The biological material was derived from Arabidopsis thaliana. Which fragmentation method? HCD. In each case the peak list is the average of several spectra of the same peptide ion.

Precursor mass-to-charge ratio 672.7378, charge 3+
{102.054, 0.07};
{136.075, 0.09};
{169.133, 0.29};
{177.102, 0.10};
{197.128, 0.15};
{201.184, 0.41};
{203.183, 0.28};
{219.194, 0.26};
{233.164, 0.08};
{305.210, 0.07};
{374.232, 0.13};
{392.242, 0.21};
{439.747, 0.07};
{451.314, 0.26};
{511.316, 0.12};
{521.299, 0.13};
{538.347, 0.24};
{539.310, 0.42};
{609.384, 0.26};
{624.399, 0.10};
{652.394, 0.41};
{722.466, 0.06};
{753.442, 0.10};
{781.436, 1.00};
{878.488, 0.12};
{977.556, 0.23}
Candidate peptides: {"[+304.2054]-SFLEPVIGFLASK[+304.2054]": 0.99}
Calculated mass: 2015.1917 Da
Source protein: Glucan endo-1,3-beta-glucosidase, acidic isoform (BG2, P33157)
Position in protein: 180-192
Identified fragments: Imm-E at 102.054 | PV-CO internal at 169.133 | PV internal at 197.128 | intact tag at 305.210 | b_1 at 392.242 | y_1 at 451.314 | a_2 at 511.316 | b_2-H2O at 521.299 | y_2 at 538.347 | b_2 at 539.310 | y_3 at 609.384 | a_3 at 624.399 | b_3 at 652.394 | y_4 at 722.466 | a_4 at 753.442 | b_4 at 781.436 | b_5 at 878.488 | b_6 at 977.556